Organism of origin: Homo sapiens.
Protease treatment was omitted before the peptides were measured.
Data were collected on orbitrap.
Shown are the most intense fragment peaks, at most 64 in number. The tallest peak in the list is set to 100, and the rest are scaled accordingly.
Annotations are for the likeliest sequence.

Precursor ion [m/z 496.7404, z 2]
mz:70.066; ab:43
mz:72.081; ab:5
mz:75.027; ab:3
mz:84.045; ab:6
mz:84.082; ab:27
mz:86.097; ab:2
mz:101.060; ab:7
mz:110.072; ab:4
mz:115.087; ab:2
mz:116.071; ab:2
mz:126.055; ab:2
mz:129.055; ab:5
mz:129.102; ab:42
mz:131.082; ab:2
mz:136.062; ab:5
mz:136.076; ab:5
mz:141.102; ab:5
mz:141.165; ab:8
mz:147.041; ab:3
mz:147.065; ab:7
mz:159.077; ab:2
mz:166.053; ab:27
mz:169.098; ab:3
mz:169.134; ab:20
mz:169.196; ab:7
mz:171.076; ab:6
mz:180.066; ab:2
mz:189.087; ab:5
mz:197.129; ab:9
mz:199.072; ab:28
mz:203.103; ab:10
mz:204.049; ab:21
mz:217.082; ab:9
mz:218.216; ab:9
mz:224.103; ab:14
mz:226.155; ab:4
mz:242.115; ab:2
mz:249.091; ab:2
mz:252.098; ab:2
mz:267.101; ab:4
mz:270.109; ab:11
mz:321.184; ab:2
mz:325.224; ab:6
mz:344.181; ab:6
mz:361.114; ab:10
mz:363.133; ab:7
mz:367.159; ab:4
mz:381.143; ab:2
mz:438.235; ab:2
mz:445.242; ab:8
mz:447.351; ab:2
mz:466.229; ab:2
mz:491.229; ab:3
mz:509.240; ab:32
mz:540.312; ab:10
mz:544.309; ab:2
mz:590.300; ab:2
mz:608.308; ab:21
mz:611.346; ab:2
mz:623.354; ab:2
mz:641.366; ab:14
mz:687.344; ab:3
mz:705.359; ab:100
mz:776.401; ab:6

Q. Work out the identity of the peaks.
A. 166.053 is y1; 267.101 is y2; 381.143 is y4; 509.240 is y5; 608.308 is y6; 705.359 is y7; 776.401 is y8; 217.082 is b2; 203.103 is y2-CH4SO; 249.091 is y2-H2O; 363.133 is y4-H2O; 445.242 is y5-CH4SO; 491.229 is y5-H2O; 544.309 is y6-CH4SO; 590.300 is y6-H2O; 641.366 is y7-CH4SO; 687.344 is y7-H2O; 344.181 is y7-H2O++; 199.072 is b2-H2O; 270.109 is b3-H2O; 367.159 is b4-H2O; 466.229 is b5-H2O; 189.087 is a2; 131.082 is int SA-CO; 141.102 is int AP-CO; 159.077 is int SA; 169.098 is int AP; 169.134 is int PV-CO; 197.129 is int PV; 325.224 is int PVK; 540.312 is int PVKGGT; 70.066 is imm P; 72.081 is imm V; 84.045 is imm E-H2O; 84.082 is imm K-NH3

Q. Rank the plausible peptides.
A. ESAPVKGGTM[Oxidation]
Estimated confidence: confident
Could also be: -

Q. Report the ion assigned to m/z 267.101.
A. m/z 267.101 represents y2, namely the last 2 residues (TM), charge 1+.

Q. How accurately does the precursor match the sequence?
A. The error is +1.8 ppm relative to the theoretical m/z of 496.7395.

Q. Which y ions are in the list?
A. y1, y2, y4, y5, y6, y7 and y8.